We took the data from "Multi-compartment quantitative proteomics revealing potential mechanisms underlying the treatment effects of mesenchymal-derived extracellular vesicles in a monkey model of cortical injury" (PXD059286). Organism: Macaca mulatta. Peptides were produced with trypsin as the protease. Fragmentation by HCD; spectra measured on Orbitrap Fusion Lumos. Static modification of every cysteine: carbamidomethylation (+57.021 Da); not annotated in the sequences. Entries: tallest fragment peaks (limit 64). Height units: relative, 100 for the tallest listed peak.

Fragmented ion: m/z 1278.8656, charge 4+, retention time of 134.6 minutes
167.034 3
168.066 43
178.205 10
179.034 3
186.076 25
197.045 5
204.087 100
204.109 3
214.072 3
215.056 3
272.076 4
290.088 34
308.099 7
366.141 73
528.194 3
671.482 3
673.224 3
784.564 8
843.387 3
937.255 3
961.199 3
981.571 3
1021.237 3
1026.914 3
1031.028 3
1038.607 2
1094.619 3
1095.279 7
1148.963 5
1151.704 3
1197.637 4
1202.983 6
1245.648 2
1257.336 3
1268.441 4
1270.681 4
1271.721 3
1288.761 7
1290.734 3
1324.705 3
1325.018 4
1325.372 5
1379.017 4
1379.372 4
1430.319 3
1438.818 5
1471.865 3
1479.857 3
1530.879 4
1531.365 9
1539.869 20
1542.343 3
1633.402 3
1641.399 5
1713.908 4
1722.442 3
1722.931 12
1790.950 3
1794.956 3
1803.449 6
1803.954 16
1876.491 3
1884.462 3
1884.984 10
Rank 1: QLVEIEKVVLHPN[+2236.7623]YSQVDIGLIKLK, probability 90%
PTMs: an N-glycan of composition HexNAc4Hex5NeuGc2 on N13
Elemental formula: C217H359N39O100
Backbone bonds with an ion: 5 of 24
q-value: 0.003
Residues whose order the peaks leave open: Q1-V9, P12-D18, G20-K25
Annotated peaks:
ion	m/z
y6	671.482
y7	784.564
b9	1038.607
b10	1151.704
b11	1288.761
b11-17	1271.721
ox HexNAc-2H2O	168.066
ox HexNAc-H2O	186.076
ox HexNAc	204.087
ox NeuGc-H2O	290.088
ox NeuGc	308.099
ox HexHexNAc	366.141
ox Hex2HexNAc	528.194
Y1^3	1026.914
Y2^3	1094.619
Y1^2	1539.869
Y2^2	1641.399
Y3^2	1722.442
Y4^2	1803.449
Y3^2 isotope	1722.931
Y4^2 isotope	1803.954